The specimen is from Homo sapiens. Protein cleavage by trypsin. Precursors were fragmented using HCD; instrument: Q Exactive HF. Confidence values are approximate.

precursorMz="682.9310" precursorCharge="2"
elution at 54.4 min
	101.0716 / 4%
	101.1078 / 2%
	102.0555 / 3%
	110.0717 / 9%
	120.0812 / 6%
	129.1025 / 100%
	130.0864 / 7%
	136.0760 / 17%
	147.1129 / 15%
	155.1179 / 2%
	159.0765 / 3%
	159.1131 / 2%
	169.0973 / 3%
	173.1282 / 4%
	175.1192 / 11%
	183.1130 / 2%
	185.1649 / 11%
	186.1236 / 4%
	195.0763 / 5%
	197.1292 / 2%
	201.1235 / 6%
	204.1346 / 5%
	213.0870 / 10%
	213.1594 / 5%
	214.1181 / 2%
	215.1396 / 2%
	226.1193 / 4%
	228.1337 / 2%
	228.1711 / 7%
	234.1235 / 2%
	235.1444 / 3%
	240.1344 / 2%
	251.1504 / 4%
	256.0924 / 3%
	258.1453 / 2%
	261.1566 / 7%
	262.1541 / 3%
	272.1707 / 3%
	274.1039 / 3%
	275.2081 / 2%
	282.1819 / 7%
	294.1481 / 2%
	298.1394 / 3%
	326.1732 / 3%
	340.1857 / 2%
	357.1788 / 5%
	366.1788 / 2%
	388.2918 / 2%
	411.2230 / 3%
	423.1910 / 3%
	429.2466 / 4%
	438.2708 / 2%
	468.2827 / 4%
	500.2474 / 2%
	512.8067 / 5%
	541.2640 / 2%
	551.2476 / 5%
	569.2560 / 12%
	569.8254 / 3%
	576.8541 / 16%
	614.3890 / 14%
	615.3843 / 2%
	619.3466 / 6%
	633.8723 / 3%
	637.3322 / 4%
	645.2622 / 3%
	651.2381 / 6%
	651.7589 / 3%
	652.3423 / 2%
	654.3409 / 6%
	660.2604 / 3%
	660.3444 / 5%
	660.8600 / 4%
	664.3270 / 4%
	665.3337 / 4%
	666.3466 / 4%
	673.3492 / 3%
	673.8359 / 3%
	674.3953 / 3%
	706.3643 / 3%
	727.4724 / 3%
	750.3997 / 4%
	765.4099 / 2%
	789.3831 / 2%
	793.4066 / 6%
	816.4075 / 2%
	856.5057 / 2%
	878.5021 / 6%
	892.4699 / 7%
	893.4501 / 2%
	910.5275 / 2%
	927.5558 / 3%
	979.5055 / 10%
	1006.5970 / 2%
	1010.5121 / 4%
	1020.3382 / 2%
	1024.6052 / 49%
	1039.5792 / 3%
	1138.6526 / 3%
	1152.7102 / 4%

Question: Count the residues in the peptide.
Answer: The peptide has 12 residues.

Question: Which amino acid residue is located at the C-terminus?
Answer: Lysine, i.e. K.

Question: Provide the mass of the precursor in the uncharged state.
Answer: In daltons, 1363.847, from (m/z − 1.00728) × 2.

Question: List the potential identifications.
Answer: IVKPAEIPELKK
Conf.: 99%

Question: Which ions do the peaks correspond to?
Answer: 101.11 (immonium K), 102.06 (immonium E), 129.10 (y1-H2O), 130.09 (y1-NH3), 147.11 (y1), 185.16 (a2), 213.16 (b2), 275.21 (y2), 298.14 (int. PAE), 340.19 (int. EIP), 388.29 (y3), 411.22 (int. PAEI), 468.28 (int. PELK), 512.81 (y9²⁺), 576.85 (y10²⁺), 614.39 (y5), 727.47 (y6), 910.53 (y8-NH3), 927.56 (y8), 1006.60 (y9-H2O), 1024.61 (y9), 1152.71 (y10)